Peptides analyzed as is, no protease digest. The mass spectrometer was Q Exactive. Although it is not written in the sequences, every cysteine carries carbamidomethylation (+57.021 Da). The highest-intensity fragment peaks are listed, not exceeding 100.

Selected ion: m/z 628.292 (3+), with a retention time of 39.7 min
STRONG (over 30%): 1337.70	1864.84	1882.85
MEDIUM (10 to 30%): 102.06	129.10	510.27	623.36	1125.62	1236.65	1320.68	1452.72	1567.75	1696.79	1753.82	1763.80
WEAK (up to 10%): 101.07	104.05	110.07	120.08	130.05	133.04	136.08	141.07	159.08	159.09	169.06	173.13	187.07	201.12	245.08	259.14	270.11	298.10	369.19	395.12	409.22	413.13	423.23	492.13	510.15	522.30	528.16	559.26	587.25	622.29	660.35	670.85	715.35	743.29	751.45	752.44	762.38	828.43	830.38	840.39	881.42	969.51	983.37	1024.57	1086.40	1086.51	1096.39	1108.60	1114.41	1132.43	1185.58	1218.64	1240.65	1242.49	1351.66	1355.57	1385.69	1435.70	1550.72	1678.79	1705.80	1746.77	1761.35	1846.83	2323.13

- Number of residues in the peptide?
  It has 16 residues.

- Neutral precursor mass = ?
  First m/z − 1.00728, then × 3: 1881.854 Da.

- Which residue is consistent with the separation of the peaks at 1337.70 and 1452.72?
  It works out to 115.02, which fits aspartate (D) (residue mass 115.03).

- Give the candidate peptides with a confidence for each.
  EGEDDPDRSMKLSFRT
Confidence: very strong
Alternative assignments: nothing close

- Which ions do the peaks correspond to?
  102.06 is a1; 104.05 is immonium M; 120.08 is immonium F; 159.08 is a2; 169.06 is b2-H2O; 173.13 is int. LS-CO; 187.07 is b2; 201.12 is int. LS; 245.08 is int. ED; 259.14 is y2-NH3; 298.10 is b3-H2O; 369.19 is int. PDR; 413.13 is b4-H2O; 423.23 is y3; 510.27 is y4; 528.16 is b5-H2O; 622.29 is precursor-H2O^3+; 623.36 is y5; 660.35 is y11-H2O^2+; 715.35 is int. PDRSMK; 751.45 is y6; 840.39 is y14-NH3^2+; 969.51 is y8; 983.37 is b9-H2O; 1108.60 is y9-NH3; 1114.41 is b10-H2O; 1125.62 is y9; 1132.43 is b10; 1240.65 is y10; 1242.49 is b11-H2O; 1320.68 is y11-NH3; 1337.70 is y11; 1435.70 is y12-NH3; 1452.72 is y12; 1550.72 is y13-NH3; 1567.75 is y13; 1678.79 is y14-H2O; 1696.79 is y14; 1746.77 is b15-NH3; 1753.82 is y15; 1763.80 is b15; 1882.85 is precursor

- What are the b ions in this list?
  b2, b10 and b15.